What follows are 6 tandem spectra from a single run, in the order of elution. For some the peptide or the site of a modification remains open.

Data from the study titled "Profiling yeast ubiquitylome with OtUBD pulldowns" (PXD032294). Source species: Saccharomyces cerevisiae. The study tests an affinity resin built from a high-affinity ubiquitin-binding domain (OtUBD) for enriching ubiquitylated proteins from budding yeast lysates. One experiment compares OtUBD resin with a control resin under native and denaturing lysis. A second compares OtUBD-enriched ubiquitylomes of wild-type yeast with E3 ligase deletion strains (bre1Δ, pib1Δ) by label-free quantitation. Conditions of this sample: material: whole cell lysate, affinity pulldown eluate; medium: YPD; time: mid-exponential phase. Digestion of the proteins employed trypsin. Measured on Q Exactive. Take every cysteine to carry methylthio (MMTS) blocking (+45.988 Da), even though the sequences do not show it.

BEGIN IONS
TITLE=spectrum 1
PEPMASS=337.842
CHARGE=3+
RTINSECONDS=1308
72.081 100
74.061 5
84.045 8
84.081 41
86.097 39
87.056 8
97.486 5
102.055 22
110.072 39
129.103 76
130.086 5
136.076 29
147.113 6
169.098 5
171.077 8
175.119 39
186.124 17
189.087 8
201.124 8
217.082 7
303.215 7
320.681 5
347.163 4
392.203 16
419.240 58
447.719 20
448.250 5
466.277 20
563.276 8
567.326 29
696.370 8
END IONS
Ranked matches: {"VESETYKR": "98%"}
Labelled peaks: 72.081 imm. V, 84.081 imm. K-NH3, 175.119 y_1, 136.076 imm. Y, 567.326 y_4, 102.055 imm. E, 447.719 y_7-H2O++, 466.277 y_3, 392.203 y_6++, 84.045 imm. E-H2O, 201.124 a_2, 696.370 y_5, 189.087 int(ES-CO), 217.082 int(ES), 303.215 y_2, 74.061 imm. T

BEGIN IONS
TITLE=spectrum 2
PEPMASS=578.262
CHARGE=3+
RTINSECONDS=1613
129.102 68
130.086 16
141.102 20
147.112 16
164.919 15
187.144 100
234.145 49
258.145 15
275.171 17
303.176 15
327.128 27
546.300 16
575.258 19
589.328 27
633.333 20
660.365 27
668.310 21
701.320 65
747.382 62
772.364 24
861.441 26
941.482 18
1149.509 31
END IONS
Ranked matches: {"APNDSVGETDNSENRK": "90%"}
Labelled peaks: 129.102 y_1-H2O, 747.382 y_6, 1149.509 y_10, 327.128 int(PND), 668.310 y_12++, 633.333 y_5, 141.102 a_2, 575.258 y_10++, 130.086 y_1-NH3, 147.112 y_1, 546.300 y_4

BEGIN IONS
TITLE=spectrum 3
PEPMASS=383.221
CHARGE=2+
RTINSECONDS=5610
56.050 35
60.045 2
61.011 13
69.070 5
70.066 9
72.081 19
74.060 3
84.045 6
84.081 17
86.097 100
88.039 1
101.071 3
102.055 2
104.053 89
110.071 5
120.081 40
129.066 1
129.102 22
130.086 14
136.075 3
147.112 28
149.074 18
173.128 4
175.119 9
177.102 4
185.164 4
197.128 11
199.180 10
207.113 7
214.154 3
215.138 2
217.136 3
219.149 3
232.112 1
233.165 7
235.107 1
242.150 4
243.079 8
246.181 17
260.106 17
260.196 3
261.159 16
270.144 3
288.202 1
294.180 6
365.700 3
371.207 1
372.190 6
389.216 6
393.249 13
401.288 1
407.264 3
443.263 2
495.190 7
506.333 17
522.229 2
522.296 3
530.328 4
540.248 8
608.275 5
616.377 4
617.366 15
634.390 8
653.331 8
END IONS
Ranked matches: unknown

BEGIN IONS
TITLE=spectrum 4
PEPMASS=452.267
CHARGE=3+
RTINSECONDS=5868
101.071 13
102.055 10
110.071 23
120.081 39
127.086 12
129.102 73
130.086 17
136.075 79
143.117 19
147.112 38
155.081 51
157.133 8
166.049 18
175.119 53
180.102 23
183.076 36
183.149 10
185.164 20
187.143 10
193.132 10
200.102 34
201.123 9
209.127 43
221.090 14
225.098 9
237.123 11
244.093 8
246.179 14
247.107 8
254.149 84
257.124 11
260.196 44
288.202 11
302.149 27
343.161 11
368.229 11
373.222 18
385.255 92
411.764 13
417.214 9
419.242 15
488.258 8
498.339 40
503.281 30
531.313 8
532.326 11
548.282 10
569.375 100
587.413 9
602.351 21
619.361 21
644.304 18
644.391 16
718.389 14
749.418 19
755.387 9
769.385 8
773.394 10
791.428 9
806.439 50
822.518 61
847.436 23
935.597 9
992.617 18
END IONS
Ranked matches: {"KYPSPGVQIPIR": "85%"}
Labelled peaks: 385.255 y_3, 136.075 imm. Y, 175.119 y_1, 498.339 y_4, 101.071 imm. Q, 368.229 y_3-NH3, 288.202 y_2, 193.132 y_3++

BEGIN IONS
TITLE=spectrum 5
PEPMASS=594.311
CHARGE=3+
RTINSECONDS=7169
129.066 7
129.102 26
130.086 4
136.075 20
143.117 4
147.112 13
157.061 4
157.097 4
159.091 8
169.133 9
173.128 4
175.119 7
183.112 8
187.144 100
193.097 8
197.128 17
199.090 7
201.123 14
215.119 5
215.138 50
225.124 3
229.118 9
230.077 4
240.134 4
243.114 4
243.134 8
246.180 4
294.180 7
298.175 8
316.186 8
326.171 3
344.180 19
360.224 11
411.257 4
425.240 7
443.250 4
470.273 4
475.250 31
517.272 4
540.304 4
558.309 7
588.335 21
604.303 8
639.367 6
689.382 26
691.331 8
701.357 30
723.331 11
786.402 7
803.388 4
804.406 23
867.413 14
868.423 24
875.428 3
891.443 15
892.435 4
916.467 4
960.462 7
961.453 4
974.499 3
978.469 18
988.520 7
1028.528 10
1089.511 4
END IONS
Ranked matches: no confident match

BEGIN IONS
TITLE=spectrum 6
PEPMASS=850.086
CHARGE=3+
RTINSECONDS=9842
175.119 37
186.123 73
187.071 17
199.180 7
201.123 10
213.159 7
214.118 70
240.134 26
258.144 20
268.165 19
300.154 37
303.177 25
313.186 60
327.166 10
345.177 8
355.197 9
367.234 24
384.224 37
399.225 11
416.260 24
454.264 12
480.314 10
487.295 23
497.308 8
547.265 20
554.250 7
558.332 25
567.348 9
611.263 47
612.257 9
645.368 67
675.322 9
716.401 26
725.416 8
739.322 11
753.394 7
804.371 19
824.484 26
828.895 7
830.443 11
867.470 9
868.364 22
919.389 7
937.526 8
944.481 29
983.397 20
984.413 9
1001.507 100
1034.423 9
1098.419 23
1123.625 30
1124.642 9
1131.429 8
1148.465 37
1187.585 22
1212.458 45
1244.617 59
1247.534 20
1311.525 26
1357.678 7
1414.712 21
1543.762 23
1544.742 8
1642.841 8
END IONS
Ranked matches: unidentified